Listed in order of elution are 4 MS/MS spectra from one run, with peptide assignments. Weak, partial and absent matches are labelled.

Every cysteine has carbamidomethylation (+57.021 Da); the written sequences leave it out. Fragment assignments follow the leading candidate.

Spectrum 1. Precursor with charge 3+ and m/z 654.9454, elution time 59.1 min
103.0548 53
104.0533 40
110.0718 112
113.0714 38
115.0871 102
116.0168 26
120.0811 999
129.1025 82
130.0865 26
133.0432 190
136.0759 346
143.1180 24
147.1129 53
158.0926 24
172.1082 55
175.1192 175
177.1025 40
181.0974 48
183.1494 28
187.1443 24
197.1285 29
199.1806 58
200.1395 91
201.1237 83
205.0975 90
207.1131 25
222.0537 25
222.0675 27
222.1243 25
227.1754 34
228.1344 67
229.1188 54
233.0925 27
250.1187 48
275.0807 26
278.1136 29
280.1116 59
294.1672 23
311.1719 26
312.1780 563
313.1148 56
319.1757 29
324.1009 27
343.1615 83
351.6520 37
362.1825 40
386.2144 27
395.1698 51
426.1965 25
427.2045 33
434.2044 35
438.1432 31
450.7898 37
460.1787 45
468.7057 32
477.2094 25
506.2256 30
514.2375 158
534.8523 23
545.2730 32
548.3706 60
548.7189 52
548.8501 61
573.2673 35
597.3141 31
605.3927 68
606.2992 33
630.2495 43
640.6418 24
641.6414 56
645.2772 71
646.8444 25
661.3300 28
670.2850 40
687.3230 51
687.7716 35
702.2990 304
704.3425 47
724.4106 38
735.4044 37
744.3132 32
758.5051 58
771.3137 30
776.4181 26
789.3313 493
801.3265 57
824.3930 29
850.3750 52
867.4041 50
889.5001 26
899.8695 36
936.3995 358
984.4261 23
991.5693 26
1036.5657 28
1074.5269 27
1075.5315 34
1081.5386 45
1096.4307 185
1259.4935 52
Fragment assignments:
| m/z | ion |
|---|---|
| 120.08 | imm F |
| 312.18 | y2 |
| 789.33 | y7 |
| 936.40 | y8 |
| 136.08 | imm Y |
| 702.30 | y6 |
| 133.04 | imm C(cam) |
| 1096.43 | y9 |
| 175.12 | y1 |
| 514.24 | y4 |
| 110.07 | imm H |
| 200.14 | int(LN-CO) |
| 205.10 | b2 |
| 201.12 | int(DL-CO) |
| 343.16 | int(DLN) |
| 645.28 | y5 |
| 228.13 | int(LN) |
| 801.33 | y13^2+ |
| 229.12 | int(DL) |
| 548.72 | y9^2+ |
| 1259.49 | y10 |
| 850.38 | b7-NH3 |
| 395.17 | y7^2+ |
| 867.40 | b7 |
| 250.12 | int(NY-CO) |
| 704.34 | b6 |
| 460.18 | b4-NH3 |
| 630.25 | y10^2+ |
| 104.05 | imm M |
| 177.10 | a2 |
| 362.18 | b3 |
| 351.65 | y6^2+ |
| 899.87 | y15-NH3^2+ |
| 434.20 | b7^2+ |
| 573.27 | b5-NH3 |
| 427.20 | y3 |
| 468.71 | y8^2+ |
| 438.14 | int(NYC) |
| 771.31 | y7-H2O |
| 506.23 | int(DLNY) |
| 278.11 | int(NY) |
| 324.10 | int(YC) |
| 477.21 | b4 |
| 158.09 | y1-NH3 |
| 294.17 | y2-H2O |
Candidates, best first:
- FGR(+0.98)DLNYCFSGMSDHR (confidence 65%)
- FGRDLN(+0.98)YCFSGMSDHR (confidence 35%)
Positional isomers that this scan does not fully resolve.
Precursor neutral mass: 1961.814 Da

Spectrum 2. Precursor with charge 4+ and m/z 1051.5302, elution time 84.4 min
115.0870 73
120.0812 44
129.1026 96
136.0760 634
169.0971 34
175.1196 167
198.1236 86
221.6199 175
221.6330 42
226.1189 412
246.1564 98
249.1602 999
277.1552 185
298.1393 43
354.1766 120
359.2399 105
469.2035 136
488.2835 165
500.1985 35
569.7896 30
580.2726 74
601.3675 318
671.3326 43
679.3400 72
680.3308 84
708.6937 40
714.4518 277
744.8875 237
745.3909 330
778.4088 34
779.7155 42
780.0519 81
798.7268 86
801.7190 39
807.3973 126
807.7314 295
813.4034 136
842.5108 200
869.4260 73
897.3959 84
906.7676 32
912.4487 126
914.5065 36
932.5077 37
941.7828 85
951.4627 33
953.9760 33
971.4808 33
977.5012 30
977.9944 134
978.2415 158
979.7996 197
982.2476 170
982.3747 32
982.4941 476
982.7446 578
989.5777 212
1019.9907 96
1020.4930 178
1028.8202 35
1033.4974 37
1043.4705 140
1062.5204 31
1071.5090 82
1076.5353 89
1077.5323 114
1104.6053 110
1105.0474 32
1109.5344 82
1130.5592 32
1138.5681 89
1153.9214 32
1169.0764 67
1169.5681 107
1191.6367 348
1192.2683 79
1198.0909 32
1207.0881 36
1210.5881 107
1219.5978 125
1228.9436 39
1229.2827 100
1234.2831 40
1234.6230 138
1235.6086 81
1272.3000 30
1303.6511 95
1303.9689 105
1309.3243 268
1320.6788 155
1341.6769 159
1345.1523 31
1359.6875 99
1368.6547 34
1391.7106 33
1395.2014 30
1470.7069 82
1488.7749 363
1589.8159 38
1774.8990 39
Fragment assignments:
| m/z | ion |
|---|---|
| 249.16 | a2 |
| 136.08 | imm Y |
| 982.74 | y34^4+ 2nd isotope |
| 982.49 | y34^4+ isotope |
| 226.12 | int(PQ) |
| 1488.77 | y13 |
| 1191.64 | y10 |
| 745.39 | y13^2+ isotope |
| 601.37 | y5 |
| 714.45 | y6 |
| 1309.32 | y34^3+ |
| 744.89 | y13^2+ |
| 989.58 | y8 |
| 842.51 | y7 |
| 277.16 | b2 |
| 982.25 | y34^4+ |
| 175.12 | y1 |
| 488.28 | y4 |
| 1320.68 | y11 |
| 1234.62 | y32^3+ isotope |
| 469.20 | int(PQQD) |
| 813.40 | b14-NH3^2+ |
| 912.45 | b8-NH3 |
| 354.18 | int(PQQ) |
| 1104.61 | y9 |
| 359.24 | y3 |
| 246.16 | y2 |
| 1303.65 | y11-NH3 |
| 1138.57 | y20^2+ |
| 198.12 | int(PQ-CO) |
| 120.08 | imm F |
| 298.14 | int(PAE) |
| 1234.28 | y32^3+ |
| 1774.90 | y16 |
| 1589.82 | y14 |
| 1033.50 | b27^3+ |
| 500.20 | int(PAESD) |
| 169.10 | int(PA) |
| 1391.71 | y12 |
| 1198.09 | y21-H2O^2+ |
| 1345.15 | y23^2+ |
Candidates, best first:
- YIPQQDALEDKIVEFHHNHIGQTPAESDFQLLEIAR via the M+1 peak (confidence 90%)
Matched intensity: 64% | Bond coverage: 19 of 35 | Precursor neutral mass: 4202.092 Da (M+1 peak)

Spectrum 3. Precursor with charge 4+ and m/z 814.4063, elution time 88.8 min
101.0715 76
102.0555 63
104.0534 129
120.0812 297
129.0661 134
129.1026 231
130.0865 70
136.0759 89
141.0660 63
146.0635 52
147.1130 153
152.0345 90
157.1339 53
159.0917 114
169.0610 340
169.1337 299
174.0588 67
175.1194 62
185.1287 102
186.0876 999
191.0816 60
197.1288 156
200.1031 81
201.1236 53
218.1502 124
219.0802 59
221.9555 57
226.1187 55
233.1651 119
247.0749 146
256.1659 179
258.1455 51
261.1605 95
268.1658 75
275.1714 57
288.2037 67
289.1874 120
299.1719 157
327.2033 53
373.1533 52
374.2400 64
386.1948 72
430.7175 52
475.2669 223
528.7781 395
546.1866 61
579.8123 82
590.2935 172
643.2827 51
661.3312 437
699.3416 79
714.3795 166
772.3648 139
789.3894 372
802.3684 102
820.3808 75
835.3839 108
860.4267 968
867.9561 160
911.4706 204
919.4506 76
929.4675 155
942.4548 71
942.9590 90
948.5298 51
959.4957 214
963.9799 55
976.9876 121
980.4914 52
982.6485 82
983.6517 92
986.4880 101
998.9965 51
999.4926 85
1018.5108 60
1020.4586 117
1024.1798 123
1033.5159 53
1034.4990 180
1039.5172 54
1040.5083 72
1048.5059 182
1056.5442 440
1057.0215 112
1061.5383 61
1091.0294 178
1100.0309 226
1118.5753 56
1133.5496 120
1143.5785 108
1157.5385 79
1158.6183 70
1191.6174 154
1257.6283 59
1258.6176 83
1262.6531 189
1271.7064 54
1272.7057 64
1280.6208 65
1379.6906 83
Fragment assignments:
| m/z | ion |
|---|---|
| 186.09 | b2 |
| 860.43 | y8 |
| 1056.54 | y10 |
| 661.33 | y6 |
| 528.78 | y10^2+ |
| 789.39 | y7 |
| 169.06 | b2-NH3 |
| 169.13 | int(PV-CO) |
| 120.08 | imm F |
| 129.10 | y1-H2O |
| 1100.03 | b19^2+ |
| 475.27 | y4 |
| 959.50 | y9 |
| 1091.03 | b19-H2O^2+ |
| 590.29 | y5 |
| 299.17 | b3 |
| 197.13 | int(PV) |
| 929.47 | y17-H2O^2+ |
| 1191.62 | y21^2+ |
| 147.11 | y1 |
| 772.36 | y7-NH3 |
| 218.15 | y2 |
| 289.19 | y3 |
| 1133.55 | b10 |
| 233.17 | int(FL-CO) |
| 1020.46 | b9 |
| 159.09 | imm W |
| 1143.58 | y11 |
| 261.16 | int(FL) |
| 942.96 | b16^2+ |
| 999.49 | b17^2+ |
| 1379.69 | b12 |
| 200.10 | int(AQ) |
| 101.07 | imm Q |
| 268.17 | int(PVA) |
| 386.19 | y7-H2O^2+ |
| 130.09 | y1-NH3 |
| 1280.62 | b11 |
| 102.06 | imm E |
| 1061.54 | y19^2+ |
| 1257.63 | y12 |
| 1039.52 | y10-NH3 |
| 201.12 | y2-NH3 |
| 373.15 | int(ADW) |
| 430.72 | y8^2+ |
| 258.15 | int(EK) |
Candidates, best first:
- GQLSDDEKFLFVDKN(+0.98)FINSPVAQADWAAK (confidence 85%)
- GQLSDDEKFLFVDKNFIN(+0.98)SPVAQADWAAK (confidence 10%)
Positional isomers that this scan does not fully resolve.
Matched intensity: 64% | Bond coverage: 20 of 28 | Precursor neutral mass: 3253.596 Da

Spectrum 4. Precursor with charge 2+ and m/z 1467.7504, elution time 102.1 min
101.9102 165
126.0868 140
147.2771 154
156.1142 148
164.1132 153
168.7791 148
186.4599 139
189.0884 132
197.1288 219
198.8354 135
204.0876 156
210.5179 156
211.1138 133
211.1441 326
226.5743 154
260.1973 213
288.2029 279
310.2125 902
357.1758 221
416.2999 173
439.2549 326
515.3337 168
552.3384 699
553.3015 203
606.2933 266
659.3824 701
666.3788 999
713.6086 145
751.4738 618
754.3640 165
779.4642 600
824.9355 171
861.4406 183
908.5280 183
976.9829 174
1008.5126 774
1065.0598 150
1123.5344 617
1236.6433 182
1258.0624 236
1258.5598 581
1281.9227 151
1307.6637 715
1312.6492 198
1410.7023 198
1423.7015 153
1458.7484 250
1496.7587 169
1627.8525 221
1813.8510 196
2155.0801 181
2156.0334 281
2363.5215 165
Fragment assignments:
| m/z | ion |
|---|---|
| 666.38 | b6 |
| 310.21 | b3 |
| 1008.51 | y8 |
| 1307.66 | y11 |
| 659.38 | y5 |
| 552.34 | b5 |
| 751.47 | a7 |
| 1123.53 | y9 |
| 779.46 | b7 |
| 211.14 | b2 |
| 439.25 | int(PVIE) |
| 1458.75 | parent-NH3^2+ |
| 357.18 | int(IEN) |
| 197.13 | int(PV) |
| 553.30 | int(PVIEN) |
| 1312.65 | y23^2+ |
| 1410.70 | y25^2+ |
| 861.44 | y7 |
| 416.30 | y3 |
Candidates, best first:
- IPVIENLGATLDQFDAIDFSDNEIRK via the M+1 peak (confidence 90%)
Matched intensity: 58% | Bond coverage: 12 of 25 | Precursor neutral mass: 2933.486 Da (M+1 peak)

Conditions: The material is from Homo sapiens. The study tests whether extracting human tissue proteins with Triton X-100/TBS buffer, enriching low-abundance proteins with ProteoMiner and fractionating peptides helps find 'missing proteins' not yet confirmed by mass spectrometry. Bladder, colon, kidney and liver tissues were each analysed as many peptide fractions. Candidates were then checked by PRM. The sample: material: kidney tissue; method: LC-MS/MS, Q Exactive HF. The protein sample was treated with trypsin for digestion. The data were collected using HCD fragmentation.